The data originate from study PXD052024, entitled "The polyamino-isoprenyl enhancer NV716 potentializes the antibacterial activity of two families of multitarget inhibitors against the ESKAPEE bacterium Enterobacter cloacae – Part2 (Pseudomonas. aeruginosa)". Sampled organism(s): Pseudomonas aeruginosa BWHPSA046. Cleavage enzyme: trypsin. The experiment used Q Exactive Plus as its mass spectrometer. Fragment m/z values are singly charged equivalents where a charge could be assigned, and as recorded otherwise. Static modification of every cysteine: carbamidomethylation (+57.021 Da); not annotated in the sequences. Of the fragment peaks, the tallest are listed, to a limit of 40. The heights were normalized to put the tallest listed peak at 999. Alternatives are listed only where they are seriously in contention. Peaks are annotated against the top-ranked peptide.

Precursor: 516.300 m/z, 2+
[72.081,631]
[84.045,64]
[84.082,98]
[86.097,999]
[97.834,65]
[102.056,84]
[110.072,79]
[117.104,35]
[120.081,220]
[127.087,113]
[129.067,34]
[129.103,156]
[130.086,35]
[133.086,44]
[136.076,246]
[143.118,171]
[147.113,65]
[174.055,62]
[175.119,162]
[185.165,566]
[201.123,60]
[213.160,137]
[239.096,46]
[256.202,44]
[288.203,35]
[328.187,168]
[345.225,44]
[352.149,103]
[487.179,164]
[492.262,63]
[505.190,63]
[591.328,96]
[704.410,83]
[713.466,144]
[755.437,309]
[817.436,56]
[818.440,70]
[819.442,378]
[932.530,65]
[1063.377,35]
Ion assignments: 72.08 = imm V, 86.10 = imm L/I, 175.12 = y1, 185.17 = a2, 213.16 = b2, 288.20 = y2, 328.19 = b3, 345.23 = y3, 492.26 = y4, 591.33 = y5, 704.41 = y6, 819.44 = y7, 932.53 = y8
Putative peptide: VLDLVM[Oxidation]GLR
Certainty: secure
Other contenders: none
PTMs: oxidation on M6 | Elemental formula: C45H82N12O13S | Monoisotopic mass: 1030.5845 Da | Explained intensity: 56% | Bonds covered: 8 of 8 | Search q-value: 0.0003 | Order taken from the database: none